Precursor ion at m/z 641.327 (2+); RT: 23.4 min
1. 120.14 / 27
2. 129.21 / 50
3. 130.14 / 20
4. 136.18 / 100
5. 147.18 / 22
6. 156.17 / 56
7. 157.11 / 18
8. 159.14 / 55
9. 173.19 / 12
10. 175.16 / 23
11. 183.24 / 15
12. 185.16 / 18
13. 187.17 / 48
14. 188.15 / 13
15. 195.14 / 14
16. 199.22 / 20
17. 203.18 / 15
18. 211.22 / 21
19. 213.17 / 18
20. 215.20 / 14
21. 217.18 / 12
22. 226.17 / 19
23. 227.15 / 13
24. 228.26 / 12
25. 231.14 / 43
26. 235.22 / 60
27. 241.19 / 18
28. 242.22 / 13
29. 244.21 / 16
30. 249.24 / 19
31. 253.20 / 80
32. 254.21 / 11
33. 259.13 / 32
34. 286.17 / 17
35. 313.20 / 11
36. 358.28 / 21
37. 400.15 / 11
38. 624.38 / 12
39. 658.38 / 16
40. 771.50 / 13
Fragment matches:
- 120.14: imm F
- 156.17: y1
- 231.14: a2
- 235.22: y2-H2O
- 241.19: b2-H2O
- 253.20: y2
- 259.13: b2
- 400.15: y3
Top candidate: EELGDKPLFPH
Certainty: possible, 45%
Not ruled out: another sequence or form (possible, 55%)

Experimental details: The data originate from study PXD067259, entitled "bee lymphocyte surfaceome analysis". Material from Apis mellifera was analysed. Recorded for this sample: material: hemocytes; extract: cell-surface tryptic shaving peptides. The proteins were cleaved with trypsin. MS/MS on Orbitrap Exploris 240, fragmentation by HCD. Fragments were measured at unit resolution, so match them within 0.5 m/z.